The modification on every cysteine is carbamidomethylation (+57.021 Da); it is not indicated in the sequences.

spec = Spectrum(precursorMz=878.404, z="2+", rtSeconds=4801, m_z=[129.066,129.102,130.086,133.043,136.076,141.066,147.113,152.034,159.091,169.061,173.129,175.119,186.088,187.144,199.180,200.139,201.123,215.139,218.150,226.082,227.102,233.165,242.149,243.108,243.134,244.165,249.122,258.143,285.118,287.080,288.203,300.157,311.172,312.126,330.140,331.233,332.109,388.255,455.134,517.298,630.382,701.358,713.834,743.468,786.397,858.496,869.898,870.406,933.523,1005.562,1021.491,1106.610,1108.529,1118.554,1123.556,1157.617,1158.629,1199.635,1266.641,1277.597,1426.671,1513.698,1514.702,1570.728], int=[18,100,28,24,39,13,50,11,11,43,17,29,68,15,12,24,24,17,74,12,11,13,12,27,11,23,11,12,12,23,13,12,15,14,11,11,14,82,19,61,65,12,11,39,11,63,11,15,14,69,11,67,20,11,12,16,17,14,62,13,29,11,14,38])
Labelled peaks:
m/z 147.113: y1 +K
m/z 218.150: y2 +A
m/z 331.233: y3 +I
m/z 388.255: y4 +G
m/z 517.298: y5 +E
m/z 630.382: y6 +L
m/z 743.468: y7 +I
m/z 858.496: y8 +D
m/z 1005.562: y9 +F
m/z 1106.610: y10 +T
m/z 1266.641: y11 +C
m/z 1426.671: y12 +C
m/z 713.834: y12 2+
m/z 1513.698: y13 +S
m/z 1570.728: y14 +G
m/z 186.088: b2 +GQ
m/z 243.108: b3 +G
m/z 330.140: b4 +S
m/z 129.102: y1-H2O
m/z 130.086: y1-NH3
m/z 200.139: y2-H2O
m/z 201.123: y2-NH3
m/z 169.061: b2-NH3
m/z 226.082: b3-NH3
m/z 312.126: b4-H2O
m/z 869.898: precursor-NH3 2+
m/z 215.139: int. LE-CO
m/z 242.149: int. GIA
m/z 243.134: int. LE
m/z 249.122: int. TF
m/z 300.157: int. LEG
m/z 133.043: imm(C(cam))
m/z 870.406: precursor-NH3 2+ 13C
m/z 1514.702: y13 13C
Sequences that fit:
1. GQGSCCTFDILEGIAK, probability 0.99
Modifications: only the fixed ones; Calculated monoisotopic mass: 1754.7968 Da; Share of listed intensity explained: 72%; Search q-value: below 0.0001; Protein match: Uncharacterized protein (A0A7M7R287); Protein positions: 986-1001; Organism: Nasonia vitripennis; Observed mass: 1754.793 Da

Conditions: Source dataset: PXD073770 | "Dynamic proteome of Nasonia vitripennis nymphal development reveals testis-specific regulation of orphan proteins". Sample species: Nasonia vitripennis. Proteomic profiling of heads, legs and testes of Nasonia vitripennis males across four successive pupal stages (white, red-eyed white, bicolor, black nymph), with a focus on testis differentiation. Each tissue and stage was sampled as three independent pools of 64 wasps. Digestion enzyme: trypsin. Acquisition instrument: Q Exactive HF.